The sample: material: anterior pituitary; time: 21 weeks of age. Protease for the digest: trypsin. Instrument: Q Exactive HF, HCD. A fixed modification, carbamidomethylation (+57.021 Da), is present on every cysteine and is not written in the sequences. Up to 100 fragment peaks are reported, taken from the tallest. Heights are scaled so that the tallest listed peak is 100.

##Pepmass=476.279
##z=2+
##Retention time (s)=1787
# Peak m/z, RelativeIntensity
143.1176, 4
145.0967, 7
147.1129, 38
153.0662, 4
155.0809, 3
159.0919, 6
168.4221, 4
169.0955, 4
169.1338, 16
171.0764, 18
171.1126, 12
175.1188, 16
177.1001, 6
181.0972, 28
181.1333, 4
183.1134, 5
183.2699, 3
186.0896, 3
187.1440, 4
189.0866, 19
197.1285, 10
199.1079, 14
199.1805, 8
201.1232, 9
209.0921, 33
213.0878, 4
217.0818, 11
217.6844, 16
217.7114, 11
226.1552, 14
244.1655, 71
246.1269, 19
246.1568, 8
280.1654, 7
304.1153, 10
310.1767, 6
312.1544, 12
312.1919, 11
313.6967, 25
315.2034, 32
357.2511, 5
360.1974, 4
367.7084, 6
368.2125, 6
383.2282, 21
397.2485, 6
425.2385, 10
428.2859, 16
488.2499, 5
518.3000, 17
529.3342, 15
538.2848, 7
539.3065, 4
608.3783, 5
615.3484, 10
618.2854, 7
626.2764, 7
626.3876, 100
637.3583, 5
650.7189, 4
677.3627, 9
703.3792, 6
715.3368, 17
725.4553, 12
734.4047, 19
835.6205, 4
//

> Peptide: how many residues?
It contains 9 residues.

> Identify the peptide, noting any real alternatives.
EPVPTLAPK [0.99]

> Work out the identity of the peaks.
mz,ion
147.1129,y1
244.1655,y2
315.2034,y3
428.2859,y4
529.3342,y5
626.3876,y6
313.6967,y6++
725.4553,y7
637.3583,b6
226.1552,y2-H2O
608.3783,y6-H2O
209.0921,b2-H2O
199.1079,a2
169.0955,internal AP
169.1338,internal PV-CO
197.1285,internal PV
312.1919,internal PTL
383.2282,internal PTLA